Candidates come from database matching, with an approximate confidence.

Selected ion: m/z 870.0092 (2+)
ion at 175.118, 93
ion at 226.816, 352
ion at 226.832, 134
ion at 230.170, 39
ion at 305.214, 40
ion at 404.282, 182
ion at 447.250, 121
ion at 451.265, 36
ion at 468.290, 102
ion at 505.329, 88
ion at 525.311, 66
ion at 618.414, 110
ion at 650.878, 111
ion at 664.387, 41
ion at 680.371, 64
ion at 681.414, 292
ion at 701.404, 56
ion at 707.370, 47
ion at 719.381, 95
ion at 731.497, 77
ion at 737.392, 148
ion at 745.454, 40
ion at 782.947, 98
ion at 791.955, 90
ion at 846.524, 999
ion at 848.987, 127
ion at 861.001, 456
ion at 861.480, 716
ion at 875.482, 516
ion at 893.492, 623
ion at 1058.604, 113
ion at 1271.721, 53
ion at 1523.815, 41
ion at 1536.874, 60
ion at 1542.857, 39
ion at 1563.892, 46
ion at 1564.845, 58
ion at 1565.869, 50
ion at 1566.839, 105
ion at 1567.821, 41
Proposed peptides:
1) [TMTpro]-VTIIDPN[Deamidated]GRPPVR [firm, 99%]
Molecular formula: C71[13C]7H132N20[15N]2O22
Calculated monoisotopic mass: 1738.0062 Da
Precursor mass error: -1.4 ppm
Explained intensity: 54%
Cleavages seen: 8 of 12
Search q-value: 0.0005
Measured neutral mass: 1738.004 Da
Matched peaks: b5 (846.524) | y8 (893.492) | prec-H2O^2 (861.001) | y6 (681.414) | b1 (404.282) | y8^2 (447.250) | b7 (1058.604) | b3 (618.414) | y4 (468.290) | b12^2 (782.947) | y1 (175.118) | b2 (505.329) | b4 (731.497) | b9 (1271.721) | y6-NH3 (664.387) | cleaved tag (305.214) | y4-NH3 (451.265)

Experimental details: enzyme=trypsin. Note that the instrument was Orbitrap Fusion Lumos.